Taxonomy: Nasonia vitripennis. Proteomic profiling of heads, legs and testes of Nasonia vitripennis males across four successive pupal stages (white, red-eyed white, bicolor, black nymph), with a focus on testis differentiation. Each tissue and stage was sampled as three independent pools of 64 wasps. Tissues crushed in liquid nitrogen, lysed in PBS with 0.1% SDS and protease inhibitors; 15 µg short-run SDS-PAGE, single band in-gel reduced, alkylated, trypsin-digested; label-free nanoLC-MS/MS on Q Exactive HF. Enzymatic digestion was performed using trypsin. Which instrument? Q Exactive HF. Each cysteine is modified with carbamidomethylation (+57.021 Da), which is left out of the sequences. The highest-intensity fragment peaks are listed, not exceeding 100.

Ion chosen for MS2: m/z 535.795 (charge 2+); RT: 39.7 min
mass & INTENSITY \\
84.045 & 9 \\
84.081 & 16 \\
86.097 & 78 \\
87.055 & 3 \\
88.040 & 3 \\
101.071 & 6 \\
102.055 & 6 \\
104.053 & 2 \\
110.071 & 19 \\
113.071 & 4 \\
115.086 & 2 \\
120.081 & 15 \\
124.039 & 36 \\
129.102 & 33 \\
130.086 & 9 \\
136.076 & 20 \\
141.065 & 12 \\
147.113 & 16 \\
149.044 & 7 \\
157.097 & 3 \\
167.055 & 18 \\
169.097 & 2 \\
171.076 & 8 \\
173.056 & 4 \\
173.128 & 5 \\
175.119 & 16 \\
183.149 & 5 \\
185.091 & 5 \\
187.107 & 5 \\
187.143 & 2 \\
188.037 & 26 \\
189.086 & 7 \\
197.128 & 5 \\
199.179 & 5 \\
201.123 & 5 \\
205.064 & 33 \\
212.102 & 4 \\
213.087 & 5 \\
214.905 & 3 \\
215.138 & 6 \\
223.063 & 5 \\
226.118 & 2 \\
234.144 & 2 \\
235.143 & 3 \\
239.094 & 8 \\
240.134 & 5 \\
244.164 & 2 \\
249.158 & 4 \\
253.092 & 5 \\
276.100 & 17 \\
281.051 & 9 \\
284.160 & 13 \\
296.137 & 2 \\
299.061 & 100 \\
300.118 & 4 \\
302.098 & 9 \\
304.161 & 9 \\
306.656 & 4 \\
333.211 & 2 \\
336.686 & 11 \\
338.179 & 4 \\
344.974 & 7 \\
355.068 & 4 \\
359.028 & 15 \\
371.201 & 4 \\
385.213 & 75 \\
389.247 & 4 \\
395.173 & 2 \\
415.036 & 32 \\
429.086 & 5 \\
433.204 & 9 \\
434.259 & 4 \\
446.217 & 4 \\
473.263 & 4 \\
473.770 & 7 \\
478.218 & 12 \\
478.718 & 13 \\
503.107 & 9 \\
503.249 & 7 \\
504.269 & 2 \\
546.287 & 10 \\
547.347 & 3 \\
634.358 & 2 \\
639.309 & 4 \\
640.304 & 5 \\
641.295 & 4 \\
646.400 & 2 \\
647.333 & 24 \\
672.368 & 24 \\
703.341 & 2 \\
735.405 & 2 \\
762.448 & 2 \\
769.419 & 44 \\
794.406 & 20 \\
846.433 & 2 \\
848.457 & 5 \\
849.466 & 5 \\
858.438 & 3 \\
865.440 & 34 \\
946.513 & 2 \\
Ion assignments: immonium L/I (86.097), immonium D (88.040), b2-H2O (171.076), y1 (175.119), b2 (189.086), b3-H2O (284.160), y6^2 (336.686), y7^2 (385.213), y3 (389.247), y6 (672.368), y7 (769.419)
Best match: STLPPADLTR
Confidence in the match: 99%
Modified residues: none
Theoretical neutral mass: 1069.5768 Da
Backbone bonds with an ion: 5 of 9
Protein: Peroxin-19 (100122352, A0A7M7GCY9)
Protein positions: 203-212
Protein's organism: Nasonia vitripennis
Measured neutral mass: 1069.575 Da
Residues whose order the peaks leave open: S1-T2, P5-D7, L8-T9
Likely also present: GM[Oxidation]AFTIEER, charge 2, m/z 535.25; its peaks: b2 (205.064), b3 (276.100), y2 (304.161), y3 (433.204), y4 (546.287), y5 (647.333), y6 (794.406), y7 (865.440)